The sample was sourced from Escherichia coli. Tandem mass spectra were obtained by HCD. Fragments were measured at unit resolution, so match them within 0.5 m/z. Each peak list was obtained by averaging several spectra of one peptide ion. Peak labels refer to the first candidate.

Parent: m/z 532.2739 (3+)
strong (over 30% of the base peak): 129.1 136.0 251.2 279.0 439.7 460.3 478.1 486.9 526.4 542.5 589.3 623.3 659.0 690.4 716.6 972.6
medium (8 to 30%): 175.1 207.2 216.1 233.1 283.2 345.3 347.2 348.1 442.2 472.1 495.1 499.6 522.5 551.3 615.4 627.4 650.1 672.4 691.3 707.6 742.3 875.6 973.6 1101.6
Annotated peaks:
  175.1 y1
  347.2 y3
  460.3 y4
  589.3 y5
  690.4 y6
  875.6 y8
  972.6 y9
  486.9 y9^2
  1101.6 y10
  551.3 y10^2
  615.4 y11^2
  659.0 y12^2
  439.7 y12^3
  716.6 y13^2
  478.1 y13^3
  279.0 b2
  623.3 b5
  442.2 y4-18
  672.4 y6-18
  650.1 y12-18^2
  707.6 y13-18^2
  251.2 a2
  526.4 parent-18^3
  136.0 immonium Y
  691.3 y6 isotope
  973.6 y9 isotope
Suggested sequence: YDSKEPGKTELATR, 0.99
Backbone bonds with an ion: 11 of 13
Organism: Escherichia coli
Stretches of unproven order: G7-K8, A12-T13